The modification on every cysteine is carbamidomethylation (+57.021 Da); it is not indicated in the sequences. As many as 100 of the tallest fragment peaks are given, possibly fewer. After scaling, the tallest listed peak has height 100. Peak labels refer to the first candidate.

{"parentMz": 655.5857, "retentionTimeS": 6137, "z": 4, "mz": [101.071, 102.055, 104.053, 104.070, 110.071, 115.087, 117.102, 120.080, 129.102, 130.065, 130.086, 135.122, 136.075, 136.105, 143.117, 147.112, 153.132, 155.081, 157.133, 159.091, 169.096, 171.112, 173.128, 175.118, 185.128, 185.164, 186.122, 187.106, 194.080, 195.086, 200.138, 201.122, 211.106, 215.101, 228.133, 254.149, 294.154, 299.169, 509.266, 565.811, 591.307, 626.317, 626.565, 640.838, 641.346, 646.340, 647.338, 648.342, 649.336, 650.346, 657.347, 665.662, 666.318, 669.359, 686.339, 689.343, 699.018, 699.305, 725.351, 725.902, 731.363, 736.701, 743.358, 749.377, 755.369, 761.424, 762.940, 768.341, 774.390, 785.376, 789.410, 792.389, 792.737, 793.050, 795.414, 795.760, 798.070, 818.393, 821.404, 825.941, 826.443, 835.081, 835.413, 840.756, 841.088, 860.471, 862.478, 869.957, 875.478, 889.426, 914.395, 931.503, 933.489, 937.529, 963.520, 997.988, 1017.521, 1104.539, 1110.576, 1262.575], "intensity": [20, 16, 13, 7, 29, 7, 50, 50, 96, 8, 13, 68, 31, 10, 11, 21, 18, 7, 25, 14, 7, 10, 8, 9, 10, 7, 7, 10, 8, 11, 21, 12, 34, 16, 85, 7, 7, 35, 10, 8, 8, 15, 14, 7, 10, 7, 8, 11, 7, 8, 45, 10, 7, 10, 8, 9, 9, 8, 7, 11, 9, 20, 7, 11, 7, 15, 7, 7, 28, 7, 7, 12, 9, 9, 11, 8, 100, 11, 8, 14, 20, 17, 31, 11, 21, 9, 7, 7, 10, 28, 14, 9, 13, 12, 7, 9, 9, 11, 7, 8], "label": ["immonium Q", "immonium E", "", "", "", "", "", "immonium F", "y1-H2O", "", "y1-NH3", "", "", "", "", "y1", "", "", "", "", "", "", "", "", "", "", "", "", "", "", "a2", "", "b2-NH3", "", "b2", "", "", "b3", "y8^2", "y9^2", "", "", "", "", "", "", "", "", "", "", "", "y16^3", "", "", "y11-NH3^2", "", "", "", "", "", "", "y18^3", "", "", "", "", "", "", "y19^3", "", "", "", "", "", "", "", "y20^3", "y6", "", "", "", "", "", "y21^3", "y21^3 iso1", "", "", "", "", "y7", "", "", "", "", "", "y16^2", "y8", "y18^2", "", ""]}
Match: VQAINVSSRFEEEIKAEQEERK
How sure: 0.90
PTMs: none
Chemical formula: C111H183N33O40
Precursor mass error: -6.2 ppm
Matched intensity: 42%
Cleavages seen: 10 of 21
From protein: EF-hand domain-containing protein D2 (EFHD2, Q96C19)
Order not shown by the fragments: N5-V6, S7-E13, E17-R21

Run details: Sample origin: Homo sapiens. Digestion was done with trypsin. Fragmentation mode: HCD.